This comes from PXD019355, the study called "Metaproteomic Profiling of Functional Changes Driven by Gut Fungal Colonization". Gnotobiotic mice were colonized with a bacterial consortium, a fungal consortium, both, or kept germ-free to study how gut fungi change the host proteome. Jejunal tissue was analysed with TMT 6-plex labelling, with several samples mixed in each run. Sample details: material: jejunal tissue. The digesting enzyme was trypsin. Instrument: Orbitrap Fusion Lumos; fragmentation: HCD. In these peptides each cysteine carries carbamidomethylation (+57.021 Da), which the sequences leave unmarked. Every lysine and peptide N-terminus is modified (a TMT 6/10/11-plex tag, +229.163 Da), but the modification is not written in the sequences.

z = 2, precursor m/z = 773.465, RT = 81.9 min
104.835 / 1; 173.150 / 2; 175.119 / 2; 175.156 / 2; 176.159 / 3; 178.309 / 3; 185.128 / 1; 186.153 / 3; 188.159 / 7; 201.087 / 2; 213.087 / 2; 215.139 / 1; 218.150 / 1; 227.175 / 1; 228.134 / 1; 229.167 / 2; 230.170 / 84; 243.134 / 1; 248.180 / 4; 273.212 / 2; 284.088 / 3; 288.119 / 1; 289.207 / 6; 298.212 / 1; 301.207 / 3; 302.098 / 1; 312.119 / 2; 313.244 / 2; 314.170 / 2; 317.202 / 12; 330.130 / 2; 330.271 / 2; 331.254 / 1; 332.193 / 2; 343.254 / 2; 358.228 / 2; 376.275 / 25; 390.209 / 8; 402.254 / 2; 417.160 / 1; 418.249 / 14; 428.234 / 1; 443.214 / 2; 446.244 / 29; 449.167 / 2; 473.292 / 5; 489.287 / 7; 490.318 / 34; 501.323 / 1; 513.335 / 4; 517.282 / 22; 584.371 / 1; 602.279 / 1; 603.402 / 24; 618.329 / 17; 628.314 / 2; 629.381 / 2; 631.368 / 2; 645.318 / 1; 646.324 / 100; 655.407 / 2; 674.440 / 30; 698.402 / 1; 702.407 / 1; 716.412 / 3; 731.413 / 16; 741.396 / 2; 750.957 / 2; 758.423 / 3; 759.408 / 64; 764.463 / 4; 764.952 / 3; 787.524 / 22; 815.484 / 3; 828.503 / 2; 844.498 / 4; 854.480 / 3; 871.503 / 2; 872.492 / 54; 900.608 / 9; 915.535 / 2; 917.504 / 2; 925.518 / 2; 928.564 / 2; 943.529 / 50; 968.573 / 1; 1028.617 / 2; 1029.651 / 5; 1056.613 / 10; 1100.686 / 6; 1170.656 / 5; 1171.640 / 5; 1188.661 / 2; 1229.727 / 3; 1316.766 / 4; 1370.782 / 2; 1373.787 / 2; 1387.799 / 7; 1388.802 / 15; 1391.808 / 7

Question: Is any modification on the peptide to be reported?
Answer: No, nothing to report.

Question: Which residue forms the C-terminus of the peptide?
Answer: It is lysine (K).

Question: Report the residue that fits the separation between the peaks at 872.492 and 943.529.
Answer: Difference 71.037, in line with alanine (A) (residue mass 71.037).

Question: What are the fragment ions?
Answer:
m/z 185.13: internal-LA
m/z 201.09: internal-EA
m/z 215.14: internal-EI-CO
m/z 227.18: internal-IL
m/z 228.13: internal-IN
m/z 230.17: cleaved tag
m/z 243.13: internal-EI
m/z 289.21: a1
m/z 298.21: internal-ILA
m/z 312.12: internal-EAE-H2O
m/z 314.17: internal-AEI
m/z 317.20: b1
m/z 330.13: internal-EAE
m/z 376.28: y1
m/z 418.25: a2
m/z 428.23: b2-H2O
m/z 443.21: internal-EAEI
m/z 446.24: b2
m/z 473.29: y2-NH3
m/z 489.29: a3
m/z 490.32: y2
m/z 517.28: b3
m/z 603.40: y3
m/z 618.33: a4
m/z 628.31: b4-H2O
m/z 646.32: b4
m/z 674.44: y4
m/z 731.41: a5
m/z 741.40: b5-H2O
m/z 759.41: b5
m/z 764.46: precursor-H2O++
m/z 764.95: precursor-NH3++
m/z 787.52: y5
m/z 844.50: a6
m/z 854.48: b6-H2O
m/z 872.49: b6
m/z 900.61: y6
m/z 915.54: a7
m/z 925.52: b7-H2O
m/z 943.53: b7
m/z 1028.62: a8
m/z 1029.65: y7
m/z 1056.61: b8
m/z 1100.69: y8
m/z 1170.66: b9
m/z 1229.73: y9

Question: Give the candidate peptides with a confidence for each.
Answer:
#1 SEAEILAINK (near certain)

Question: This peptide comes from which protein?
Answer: Acylcarnitine hydrolase (Ces2c, Q91WG0), residues 298 to 307; it is shared, with other genes numbering 1.

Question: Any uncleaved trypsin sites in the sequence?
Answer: Missed cleavages: none.

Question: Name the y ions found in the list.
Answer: y1, y2, y3, y4, y5, y6, y7, y8 and y9.